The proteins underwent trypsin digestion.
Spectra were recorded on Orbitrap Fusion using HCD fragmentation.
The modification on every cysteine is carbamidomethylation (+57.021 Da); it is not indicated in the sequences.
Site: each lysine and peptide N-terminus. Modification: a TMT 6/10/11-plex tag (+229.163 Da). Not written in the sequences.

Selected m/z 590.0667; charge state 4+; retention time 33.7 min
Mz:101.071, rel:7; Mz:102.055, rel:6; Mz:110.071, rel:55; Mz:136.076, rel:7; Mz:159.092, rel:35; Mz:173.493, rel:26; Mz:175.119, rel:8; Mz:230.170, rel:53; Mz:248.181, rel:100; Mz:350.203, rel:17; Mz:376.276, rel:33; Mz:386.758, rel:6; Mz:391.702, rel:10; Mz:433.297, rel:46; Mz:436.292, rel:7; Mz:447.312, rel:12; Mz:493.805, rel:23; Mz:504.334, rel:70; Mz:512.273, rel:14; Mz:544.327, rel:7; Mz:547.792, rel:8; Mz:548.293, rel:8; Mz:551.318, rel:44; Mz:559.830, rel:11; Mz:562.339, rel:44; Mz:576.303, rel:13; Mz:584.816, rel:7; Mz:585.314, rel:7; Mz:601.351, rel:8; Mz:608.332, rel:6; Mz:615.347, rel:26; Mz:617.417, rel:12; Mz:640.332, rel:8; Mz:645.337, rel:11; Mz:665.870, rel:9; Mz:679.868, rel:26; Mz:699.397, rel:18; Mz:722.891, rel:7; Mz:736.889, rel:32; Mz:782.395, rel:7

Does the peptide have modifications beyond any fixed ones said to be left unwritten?
No.

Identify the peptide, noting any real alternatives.
KGAGVDDQENWHEGK
Assignment confidence: 0.99

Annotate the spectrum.
110.071: immonium H; 230.170: cleaved tag; 433.297: y2; 562.339: y3; 551.318: b7++; 159.092: immonium W; 376.276: y1; 736.889: b10++; 615.347: b8++; 679.868: b9++; 493.805: b6++; 699.397: y4; 350.203: y4++; 544.327: y3-H2O; 436.292: b5++; 101.071: immonium Q; 386.758: b4++; 102.055: immonium E

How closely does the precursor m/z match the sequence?
The error is -0.1 ppm, given a calculated m/z of 590.0668.